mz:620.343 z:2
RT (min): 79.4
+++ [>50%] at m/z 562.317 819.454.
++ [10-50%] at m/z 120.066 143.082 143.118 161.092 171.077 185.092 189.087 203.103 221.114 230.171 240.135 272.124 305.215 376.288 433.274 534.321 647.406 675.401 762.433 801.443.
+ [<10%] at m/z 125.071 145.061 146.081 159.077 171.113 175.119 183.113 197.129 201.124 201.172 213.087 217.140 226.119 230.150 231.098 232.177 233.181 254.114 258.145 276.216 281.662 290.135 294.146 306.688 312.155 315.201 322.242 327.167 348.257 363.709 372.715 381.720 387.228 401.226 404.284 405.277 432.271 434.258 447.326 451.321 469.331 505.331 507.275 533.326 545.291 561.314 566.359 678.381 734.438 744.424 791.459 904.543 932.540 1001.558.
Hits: {"[+304.2071]-QELSGISTT": "99%"}
Modifications: a TMTpro tag on the N-terminus
Calculated mass: 1238.6679 Da
Cleavages seen: 8 of 8
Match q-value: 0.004
Peak identities:
- y1, 120.066
- y2, 221.114
- b1, 433.274
- b2, 562.317
- b3, 675.401
- b4, 762.433
- b5, 819.454
- b6, 932.540
- y2-H2O, 203.103
- y3-H2O, 290.135
- b2-NH3, 545.291
- b4-H2O, 744.424
- b5-H2O, 801.443
- b7-H2O, 1001.558
- a1, 405.277
- a2, 534.321
- a3, 647.406
- a4, 734.438
- a5, 791.459
- a6, 904.543
- int(GI-CO), 143.118
- int(SG), 145.061
- int(ST-CO), 161.092
- int(ST-H2O), 171.077
- int(GI), 171.113
- int(LS-H2O), 183.113
- int(ST), 189.087
- int(LS), 201.124
- int(LSG-H2O), 240.135
- int(LSG), 258.145
- tag ion, 305.215

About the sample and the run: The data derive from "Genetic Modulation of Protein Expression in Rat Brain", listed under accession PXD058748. In terms of species, the sample is from Rattus norvegicus. The sample: material: whole brain. Digestion enzyme: trypsin. Instrument = Orbitrap Fusion; fragmentation = HCD.